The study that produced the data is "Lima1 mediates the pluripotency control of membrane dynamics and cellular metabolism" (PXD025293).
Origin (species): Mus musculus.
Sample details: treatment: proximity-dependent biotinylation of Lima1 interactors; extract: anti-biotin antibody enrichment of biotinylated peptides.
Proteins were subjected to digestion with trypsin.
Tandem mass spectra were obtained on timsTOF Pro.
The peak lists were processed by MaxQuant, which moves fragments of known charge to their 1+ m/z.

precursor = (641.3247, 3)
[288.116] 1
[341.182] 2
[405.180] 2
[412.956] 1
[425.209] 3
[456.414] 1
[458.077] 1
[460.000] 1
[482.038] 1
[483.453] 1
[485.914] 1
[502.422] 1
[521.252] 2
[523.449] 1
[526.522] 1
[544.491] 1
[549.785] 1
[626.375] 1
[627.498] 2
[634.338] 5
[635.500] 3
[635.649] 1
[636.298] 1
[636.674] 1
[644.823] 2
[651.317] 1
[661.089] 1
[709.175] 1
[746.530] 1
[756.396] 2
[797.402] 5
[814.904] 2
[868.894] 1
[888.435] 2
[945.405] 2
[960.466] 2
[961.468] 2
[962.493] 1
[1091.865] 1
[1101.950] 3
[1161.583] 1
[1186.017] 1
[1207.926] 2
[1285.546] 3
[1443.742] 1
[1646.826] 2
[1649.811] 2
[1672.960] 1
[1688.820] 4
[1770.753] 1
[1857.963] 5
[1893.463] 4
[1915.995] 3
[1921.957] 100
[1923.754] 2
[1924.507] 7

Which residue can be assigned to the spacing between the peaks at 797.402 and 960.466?
The distance between the peaks is 163.064, which fits the residue mass of tyrosine (Y), 163.063.

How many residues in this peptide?
Residues: 16.

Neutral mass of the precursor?
Subtract 1.00728 from the m/z and multiply the result by 3: 1920.952 Da.

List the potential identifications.
M[+15.9949]KETQKSIYYITGESK (firm, 99%)

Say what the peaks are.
{"b3-CH4SO": 341.182, "b3": 405.180, "b7 2+": 425.209, "y5": 521.252, "y6": 634.338, "precursor-NH3 3+": 635.649, "b10-NH3 2+": 636.298, "y7": 797.402, "y14-H2O 2+": 814.904, "b15 2+": 888.435, "y8": 960.466, "y8 isotope": 961.468, "b8": 962.493, "y14": 1646.826, "b14": 1688.820, "precursor": 1921.957}